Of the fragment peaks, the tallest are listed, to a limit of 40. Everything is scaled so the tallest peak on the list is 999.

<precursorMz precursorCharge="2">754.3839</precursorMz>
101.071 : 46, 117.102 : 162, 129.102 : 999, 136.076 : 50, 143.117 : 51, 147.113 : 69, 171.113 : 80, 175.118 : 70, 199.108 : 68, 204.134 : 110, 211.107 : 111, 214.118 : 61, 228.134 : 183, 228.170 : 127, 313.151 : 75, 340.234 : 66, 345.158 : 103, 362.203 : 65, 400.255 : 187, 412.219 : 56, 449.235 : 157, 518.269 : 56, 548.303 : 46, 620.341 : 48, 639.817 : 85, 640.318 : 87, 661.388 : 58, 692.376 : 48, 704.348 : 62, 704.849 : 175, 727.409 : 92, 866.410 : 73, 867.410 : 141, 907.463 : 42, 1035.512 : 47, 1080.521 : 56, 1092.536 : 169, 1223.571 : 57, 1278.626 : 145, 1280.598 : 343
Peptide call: VKGMGGAMDLVSSQK (0.99)
Molecular formula: C62H110N18O21S2
Calculated monoisotopic mass: 1506.7534 Da
Precursor error: -0.1 ppm
Share of listed intensity explained: 51%
Cleavages seen: 11 of 14
Taxon: Homo sapiens
Order not shown by the fragments: G6-A7, M8-D9, S13-Q14
What each peak is:
101.07 Imm-Q
129.10 y1-H2O
147.11 y1
228.17 b2
362.20 y3
449.24 y4
548.30 y5
661.39 y6
704.85 y14++
907.46 y8
1035.51 y10
1092.54 y11
1223.57 y12
1280.60 y13

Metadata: This one is from Homo sapiens. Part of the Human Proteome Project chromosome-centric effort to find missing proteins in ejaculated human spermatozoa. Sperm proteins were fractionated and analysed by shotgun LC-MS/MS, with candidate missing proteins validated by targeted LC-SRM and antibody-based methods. The enzyme used for digestion was trypsin. Precursors were fragmented using HCD.